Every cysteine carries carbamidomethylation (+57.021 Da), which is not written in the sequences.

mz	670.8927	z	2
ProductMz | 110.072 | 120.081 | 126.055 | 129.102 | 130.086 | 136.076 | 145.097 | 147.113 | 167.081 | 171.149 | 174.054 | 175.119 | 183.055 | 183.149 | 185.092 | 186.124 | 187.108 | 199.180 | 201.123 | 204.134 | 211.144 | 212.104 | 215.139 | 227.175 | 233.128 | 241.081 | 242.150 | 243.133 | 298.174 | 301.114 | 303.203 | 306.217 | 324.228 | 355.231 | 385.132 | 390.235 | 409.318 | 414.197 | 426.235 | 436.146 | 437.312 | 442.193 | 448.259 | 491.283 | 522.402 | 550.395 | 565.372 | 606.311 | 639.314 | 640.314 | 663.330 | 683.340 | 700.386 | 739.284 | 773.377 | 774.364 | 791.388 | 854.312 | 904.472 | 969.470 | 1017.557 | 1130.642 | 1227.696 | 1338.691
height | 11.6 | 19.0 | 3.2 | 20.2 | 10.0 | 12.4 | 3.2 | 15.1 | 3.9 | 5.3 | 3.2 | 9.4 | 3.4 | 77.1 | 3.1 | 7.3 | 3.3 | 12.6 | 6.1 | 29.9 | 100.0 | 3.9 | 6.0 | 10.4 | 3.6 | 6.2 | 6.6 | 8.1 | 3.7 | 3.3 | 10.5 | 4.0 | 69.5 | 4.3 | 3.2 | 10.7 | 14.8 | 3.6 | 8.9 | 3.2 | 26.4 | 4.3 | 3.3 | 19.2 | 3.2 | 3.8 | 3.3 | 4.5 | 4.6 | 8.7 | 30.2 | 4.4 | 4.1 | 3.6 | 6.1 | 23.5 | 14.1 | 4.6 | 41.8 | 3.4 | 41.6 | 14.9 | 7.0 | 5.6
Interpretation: LPILLQGDTSVGK
Confidence: near certain, 99%
Not ruled out: none
Modified residues: none | Error: -0.2 ppm | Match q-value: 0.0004
Annotated peaks:
m/z 129.102: y(1)-H2O
m/z 130.086: y(1)-NH3
m/z 147.113: y(1)
m/z 183.149: a(2)
m/z 186.124: y(2)-H2O
m/z 187.108: y(2)-NH3
m/z 199.180: int IL-CO
m/z 204.134: y(2)
m/z 211.144: b(2)
m/z 227.175: int IL
m/z 242.150: int LQ
m/z 301.114: int QGD
m/z 303.203: y(3)
m/z 306.217: b(3)-H2O
m/z 324.228: b(3)
m/z 355.231: int LLQ
m/z 390.235: y(4)
m/z 409.318: a(4)
m/z 414.197: int LQGD
m/z 437.312: b(4)
m/z 491.283: y(5)
m/z 522.402: a(5)
m/z 550.395: b(5)
m/z 565.372: int PILLQ
m/z 606.311: y(6)
m/z 663.330: y(7)
m/z 773.377: y(8)-H2O
m/z 774.364: y(8)-NH3
m/z 791.388: y(8)
m/z 904.472: y(9)
m/z 1017.557: y(10)
m/z 1130.642: y(11)
m/z 1227.696: y(12)

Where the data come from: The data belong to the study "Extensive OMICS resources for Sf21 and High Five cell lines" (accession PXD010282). Species in the dataset: Spodoptera frugiperda and Trichoplusia ni. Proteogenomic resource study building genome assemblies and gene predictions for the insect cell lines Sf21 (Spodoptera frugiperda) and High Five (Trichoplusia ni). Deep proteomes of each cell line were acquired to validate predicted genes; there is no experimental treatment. Experimental condition: strain: Sf21; material: cells; extract: tryptic peptides, high pH reversed-phase prefractionated; method: MaxQuant Andromeda peak list, HCD FTMS. The proteins had been digested by trypsin. Note that fragments of known charge are reported as if singly charged.